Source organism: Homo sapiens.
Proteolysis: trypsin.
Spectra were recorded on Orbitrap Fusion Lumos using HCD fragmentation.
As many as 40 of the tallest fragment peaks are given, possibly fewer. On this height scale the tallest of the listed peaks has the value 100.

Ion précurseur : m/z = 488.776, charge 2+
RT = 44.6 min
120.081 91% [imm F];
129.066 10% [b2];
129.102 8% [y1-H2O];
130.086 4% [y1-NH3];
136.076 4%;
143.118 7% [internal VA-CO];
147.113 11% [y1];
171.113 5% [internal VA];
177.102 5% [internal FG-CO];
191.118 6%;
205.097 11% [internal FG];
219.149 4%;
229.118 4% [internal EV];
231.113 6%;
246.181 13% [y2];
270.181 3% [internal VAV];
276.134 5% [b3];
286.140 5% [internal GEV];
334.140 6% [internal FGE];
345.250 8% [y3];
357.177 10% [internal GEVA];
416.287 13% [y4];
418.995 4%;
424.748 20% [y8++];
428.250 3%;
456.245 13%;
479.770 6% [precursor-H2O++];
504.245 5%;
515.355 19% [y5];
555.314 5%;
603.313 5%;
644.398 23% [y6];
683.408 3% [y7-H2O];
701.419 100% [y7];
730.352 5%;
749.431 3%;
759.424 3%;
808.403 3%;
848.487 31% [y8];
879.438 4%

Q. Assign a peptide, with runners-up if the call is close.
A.
* GAFGEVAVVK (prob. 99%)